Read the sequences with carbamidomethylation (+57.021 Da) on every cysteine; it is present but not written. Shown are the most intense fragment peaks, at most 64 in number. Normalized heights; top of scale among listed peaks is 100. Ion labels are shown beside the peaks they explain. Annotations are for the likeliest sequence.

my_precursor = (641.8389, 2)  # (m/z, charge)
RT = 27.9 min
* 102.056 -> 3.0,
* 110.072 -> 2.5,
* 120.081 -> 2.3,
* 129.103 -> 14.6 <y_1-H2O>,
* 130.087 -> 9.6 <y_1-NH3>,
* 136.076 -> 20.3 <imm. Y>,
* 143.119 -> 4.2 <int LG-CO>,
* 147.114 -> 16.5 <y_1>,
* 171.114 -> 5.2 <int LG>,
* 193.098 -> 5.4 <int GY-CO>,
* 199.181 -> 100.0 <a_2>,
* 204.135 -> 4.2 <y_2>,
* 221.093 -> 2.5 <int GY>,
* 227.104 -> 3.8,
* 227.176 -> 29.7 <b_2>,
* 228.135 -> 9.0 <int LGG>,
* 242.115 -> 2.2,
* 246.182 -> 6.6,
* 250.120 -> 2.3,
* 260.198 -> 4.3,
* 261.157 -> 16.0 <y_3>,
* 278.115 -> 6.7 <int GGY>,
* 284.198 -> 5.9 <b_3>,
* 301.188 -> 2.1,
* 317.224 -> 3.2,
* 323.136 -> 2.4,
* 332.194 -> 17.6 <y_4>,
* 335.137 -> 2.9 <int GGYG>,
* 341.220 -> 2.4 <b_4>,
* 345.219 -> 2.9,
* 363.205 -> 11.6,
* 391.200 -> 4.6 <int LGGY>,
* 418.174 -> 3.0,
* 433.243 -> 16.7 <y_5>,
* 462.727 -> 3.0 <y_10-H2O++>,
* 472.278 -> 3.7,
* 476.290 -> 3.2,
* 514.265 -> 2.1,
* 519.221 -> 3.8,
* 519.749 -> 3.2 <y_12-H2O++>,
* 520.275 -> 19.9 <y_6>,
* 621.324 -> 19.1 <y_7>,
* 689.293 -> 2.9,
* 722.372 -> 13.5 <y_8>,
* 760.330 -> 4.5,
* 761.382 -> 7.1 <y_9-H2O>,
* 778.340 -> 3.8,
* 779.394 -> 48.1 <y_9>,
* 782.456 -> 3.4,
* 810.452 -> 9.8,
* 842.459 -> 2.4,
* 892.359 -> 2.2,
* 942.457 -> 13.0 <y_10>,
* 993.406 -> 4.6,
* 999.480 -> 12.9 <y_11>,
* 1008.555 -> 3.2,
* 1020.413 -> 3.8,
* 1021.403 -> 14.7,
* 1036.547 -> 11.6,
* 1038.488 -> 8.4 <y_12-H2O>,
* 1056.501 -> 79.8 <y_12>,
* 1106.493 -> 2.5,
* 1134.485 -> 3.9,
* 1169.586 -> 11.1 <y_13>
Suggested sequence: ILGGYGTTSTAGGK (0.99)
Modifications: none
Molecular formula: C55H91N15O20
Calculated mass: 1281.6565 Da
Share of listed intensity explained: 79%
Bonds covered: 13 of 13
Protein match: NAD(P) transhydrogenase, mitochondrial (NNT, Q13423)

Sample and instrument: The sample was prepared from Homo sapiens. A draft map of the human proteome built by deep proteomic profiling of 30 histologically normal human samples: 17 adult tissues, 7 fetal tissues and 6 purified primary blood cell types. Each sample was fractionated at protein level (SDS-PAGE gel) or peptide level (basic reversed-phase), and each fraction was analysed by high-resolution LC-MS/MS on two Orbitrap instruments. Sample conditions: clinical group: histologically normal; time: adult; material: heart; extract: basic reversed-phase peptide fractionation; method: basic reversed-phase fractionation, LTQ Orbitrap Velos; fraction: 21. How were the ions fragmented? By HCD.